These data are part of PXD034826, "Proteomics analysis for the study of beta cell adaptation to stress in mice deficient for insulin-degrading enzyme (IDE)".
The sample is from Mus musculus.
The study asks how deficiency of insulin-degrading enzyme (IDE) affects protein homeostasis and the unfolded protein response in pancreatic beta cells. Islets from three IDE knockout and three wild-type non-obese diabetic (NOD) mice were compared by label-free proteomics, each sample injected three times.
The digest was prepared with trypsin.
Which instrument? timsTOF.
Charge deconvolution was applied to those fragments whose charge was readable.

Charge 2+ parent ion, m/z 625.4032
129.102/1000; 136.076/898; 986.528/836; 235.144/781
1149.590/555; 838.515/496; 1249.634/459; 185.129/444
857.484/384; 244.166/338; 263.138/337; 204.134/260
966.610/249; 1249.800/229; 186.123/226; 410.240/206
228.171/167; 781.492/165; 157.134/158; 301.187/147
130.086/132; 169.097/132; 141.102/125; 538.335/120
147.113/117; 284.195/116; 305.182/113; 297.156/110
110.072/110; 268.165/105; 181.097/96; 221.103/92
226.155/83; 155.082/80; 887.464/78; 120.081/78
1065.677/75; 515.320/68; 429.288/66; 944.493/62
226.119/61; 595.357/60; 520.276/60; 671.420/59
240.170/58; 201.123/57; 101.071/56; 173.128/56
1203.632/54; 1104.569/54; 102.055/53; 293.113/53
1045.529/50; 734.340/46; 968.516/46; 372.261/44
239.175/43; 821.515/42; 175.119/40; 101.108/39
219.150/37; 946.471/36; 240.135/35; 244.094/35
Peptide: ALVKPQAIK[+57.0215]PK
ID confidence: fair, 65%
Also possible: ALVK[+57.0215]PQAIKPK (speculative, 5%)
Neutral mass: 1248.792 Da
Matched peaks under the best match:
147.113,y1
244.166,y2
838.515,y7
966.610,y8
1065.677,y9
185.129,b2
284.195,b3
129.102,y1-H2O
130.086,y1-NH3
226.155,y2-H2O
157.134,a2
1249.800,p
101.071,Q immonium
101.108,K immonium